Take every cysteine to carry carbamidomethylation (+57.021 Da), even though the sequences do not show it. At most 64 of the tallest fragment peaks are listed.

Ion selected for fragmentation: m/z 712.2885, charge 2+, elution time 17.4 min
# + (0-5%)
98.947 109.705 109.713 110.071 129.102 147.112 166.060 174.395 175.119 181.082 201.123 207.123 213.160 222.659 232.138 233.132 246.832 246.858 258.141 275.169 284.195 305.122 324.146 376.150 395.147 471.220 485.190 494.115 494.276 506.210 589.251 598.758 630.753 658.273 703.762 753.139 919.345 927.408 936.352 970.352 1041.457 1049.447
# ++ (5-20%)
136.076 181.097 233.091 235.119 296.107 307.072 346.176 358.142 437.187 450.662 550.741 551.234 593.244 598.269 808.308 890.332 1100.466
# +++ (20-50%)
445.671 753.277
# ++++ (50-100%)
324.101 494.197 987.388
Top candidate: YCIPHCSGGCGR
Confidence in the match: 99%
Alternative assignments: -
Modifications: only the fixed ones
Chemical formula: C56H86N20O18S3
Monoisotopic mass: 1422.5591 Da
Error: +2.3 ppm
Matched intensity: 73%
Bonds covered: 9 of 11
Protein match: EGF-like domain-containing protein (PSYICH_LOCUS12196, A0A9P0CZZ8)
Protein's organism: Psylliodes chrysocephalus
Neutral mass: 1422.562 Da
Residues the ladder does not order: G8-C10
Fragment annotation:
110.07: immonium H
136.08: immonium Y
175.12: y1
207.12: internal PH-CO
232.14: y2
235.12: internal PH
296.11: a2
324.10: b2
395.15: internal PHC
437.19: b3
445.67: y8^2+
485.19: y9-H2O^2+
494.20: y9^2+
506.21: y5
550.74: y10^2+
593.24: y6
630.75: y11^2+
753.28: y7
890.33: y8
970.35: y9-NH3
987.39: y9
1100.47: y10

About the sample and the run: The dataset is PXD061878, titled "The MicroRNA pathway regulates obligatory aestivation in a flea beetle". Organism(s): Psylliodes chrysocephalus. Recorded for this sample: material: whole body, adult females (pool of 4). Protease: trypsin. Data were collected with HCD fragmentation on Q Exactive.